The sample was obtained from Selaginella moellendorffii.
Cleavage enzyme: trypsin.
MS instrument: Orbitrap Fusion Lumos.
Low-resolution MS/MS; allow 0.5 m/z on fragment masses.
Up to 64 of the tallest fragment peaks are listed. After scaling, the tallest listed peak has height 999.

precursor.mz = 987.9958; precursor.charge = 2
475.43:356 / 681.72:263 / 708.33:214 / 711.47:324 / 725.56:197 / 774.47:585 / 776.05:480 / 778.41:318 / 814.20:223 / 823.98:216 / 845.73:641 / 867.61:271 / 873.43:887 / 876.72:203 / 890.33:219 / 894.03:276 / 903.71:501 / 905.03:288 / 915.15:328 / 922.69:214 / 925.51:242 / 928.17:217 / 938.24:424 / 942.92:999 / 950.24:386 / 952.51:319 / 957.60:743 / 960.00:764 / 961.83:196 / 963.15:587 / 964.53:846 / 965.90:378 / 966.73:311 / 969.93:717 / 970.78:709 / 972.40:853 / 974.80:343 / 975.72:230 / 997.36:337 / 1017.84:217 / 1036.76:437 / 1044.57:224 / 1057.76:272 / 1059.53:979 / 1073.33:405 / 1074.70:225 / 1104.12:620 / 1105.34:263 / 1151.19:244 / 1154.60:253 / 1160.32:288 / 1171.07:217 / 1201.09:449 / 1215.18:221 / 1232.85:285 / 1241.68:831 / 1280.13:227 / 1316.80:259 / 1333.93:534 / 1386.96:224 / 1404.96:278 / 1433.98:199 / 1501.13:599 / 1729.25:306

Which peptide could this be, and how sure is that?
* DVAATLATEEAEDLAQVTK - almost certain

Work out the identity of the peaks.
475.43 = y4; 725.56 = b8-H2O; 774.47 = y7; 845.73 = y16^2; 903.71 = y8; 974.80 = y9; 975.72 = y9 iso1; 1232.85 = y11; 1316.80 = b13; 1333.93 = y12; 1386.96 = y13-H2O; 1404.96 = y13

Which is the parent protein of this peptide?
Kinesin motor domain-containing protein (SELMODRAFT_447004, D8SVZ4), residues 986 to 1004 (not unique: other genes encoding it, 1).

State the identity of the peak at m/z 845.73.
For m/z 845.73, the assignment is y16^2: the last 16 residues (ATLATEEAEDLAQVTK), charge 2+.